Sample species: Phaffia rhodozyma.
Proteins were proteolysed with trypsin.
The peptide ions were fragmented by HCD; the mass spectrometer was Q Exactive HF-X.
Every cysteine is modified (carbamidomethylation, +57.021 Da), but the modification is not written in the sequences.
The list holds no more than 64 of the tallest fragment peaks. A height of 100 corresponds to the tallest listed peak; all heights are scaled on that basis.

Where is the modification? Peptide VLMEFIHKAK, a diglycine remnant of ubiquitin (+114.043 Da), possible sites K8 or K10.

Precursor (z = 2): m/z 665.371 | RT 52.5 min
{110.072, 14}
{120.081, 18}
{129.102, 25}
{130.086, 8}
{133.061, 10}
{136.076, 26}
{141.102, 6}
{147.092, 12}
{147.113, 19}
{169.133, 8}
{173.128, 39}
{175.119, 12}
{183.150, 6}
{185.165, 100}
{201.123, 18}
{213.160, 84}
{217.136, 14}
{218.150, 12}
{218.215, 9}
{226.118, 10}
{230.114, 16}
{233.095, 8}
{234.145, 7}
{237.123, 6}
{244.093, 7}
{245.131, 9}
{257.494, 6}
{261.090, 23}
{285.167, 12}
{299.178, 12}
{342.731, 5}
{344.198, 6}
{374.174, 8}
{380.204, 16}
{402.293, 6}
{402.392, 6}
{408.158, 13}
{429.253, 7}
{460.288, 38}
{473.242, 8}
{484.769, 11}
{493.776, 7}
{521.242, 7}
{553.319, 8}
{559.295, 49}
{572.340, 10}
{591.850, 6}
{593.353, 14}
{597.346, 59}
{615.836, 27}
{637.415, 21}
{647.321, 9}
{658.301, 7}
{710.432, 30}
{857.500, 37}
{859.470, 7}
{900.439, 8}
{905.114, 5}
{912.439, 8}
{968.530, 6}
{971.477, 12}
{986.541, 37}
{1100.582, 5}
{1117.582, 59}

Supporting ion data: y1 at 147.113 and y2 at 218.150. Fit: K8, not K10. site: K8 | peptide: VLMEFIHK(gg)AK.

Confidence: almost certain
Peak assignments: 110.072 is immonium H | 120.081 is immonium F | 129.102 is y1-H2O | 130.086 is y1-NH3 | 147.113 is y1 | 185.165 is a2 | 201.123 is y2-NH3 | 213.160 is b2 | 217.136 is internal-LM-CO | 218.150 is y2 | 233.095 is internal-ME-CO | 245.131 is internal-LM | 261.090 is internal-ME | 344.198 is b3 | 374.174 is internal-LME | 380.204 is internal-HK(gg) | 408.158 is internal-MEF | 429.253 is y6++ | 460.288 is y3 | 473.242 is b4 | 484.769 is y7-H2O++ | 493.776 is y7++ | 521.242 is internal-LMEF | 559.295 is y8++ | 597.346 is y4 | 615.836 is y9++ | 710.432 is y5 | 857.500 is y6 | 968.530 is y7-H2O | 986.541 is y7 | 1117.582 is y8